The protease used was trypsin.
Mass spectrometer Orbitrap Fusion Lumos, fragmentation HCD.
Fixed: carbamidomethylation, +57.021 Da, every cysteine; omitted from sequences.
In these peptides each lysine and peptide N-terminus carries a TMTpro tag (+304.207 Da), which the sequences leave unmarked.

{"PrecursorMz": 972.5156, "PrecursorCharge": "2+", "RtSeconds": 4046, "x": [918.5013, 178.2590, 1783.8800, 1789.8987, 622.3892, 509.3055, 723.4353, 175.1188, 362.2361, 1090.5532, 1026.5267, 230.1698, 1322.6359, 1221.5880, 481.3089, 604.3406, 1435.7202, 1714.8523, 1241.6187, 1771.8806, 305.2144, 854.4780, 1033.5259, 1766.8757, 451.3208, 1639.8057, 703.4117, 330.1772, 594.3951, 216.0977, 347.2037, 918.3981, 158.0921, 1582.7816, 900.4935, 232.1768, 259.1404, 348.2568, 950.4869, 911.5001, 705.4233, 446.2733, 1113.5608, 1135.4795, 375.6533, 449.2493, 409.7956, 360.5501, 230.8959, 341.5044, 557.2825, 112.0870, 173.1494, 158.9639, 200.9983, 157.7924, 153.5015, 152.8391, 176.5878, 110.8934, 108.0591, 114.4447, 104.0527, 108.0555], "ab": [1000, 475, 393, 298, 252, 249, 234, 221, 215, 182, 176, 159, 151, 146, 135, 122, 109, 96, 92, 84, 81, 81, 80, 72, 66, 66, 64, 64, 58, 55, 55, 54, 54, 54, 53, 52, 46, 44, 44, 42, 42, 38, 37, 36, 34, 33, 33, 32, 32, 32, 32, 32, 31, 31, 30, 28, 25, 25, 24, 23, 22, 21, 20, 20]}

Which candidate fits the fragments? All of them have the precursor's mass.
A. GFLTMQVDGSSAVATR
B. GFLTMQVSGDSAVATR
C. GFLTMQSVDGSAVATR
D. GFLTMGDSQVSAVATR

Choice D, GFLTMGDSQVSAVATR. Matched b and y ions by option: 14 for A, 14 for B, 14 for C and 21 for D.

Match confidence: confident
Interpreted peaks:
175.12	y1
347.20	y3
446.27	y4
604.34	y6
703.41	y7
918.50	y9
1033.53	y10
1090.55	y11
1221.59	y12
1322.64	y13
1435.72	y14
1582.78	y15
362.24	b1
509.31	b2
622.39	b3
723.44	b4
854.48	b5
911.50	b6
1026.53	b7
1113.56	b8
1241.62	b9
158.09	y1-17
259.14	y2-17
330.18	y3-17
900.49	y9-18
705.42	b4-18
481.31	a2
594.40	a3
216.10	int. SQ
104.05	imm(M)
112.09	imm(R-17)
305.21	cleaved tag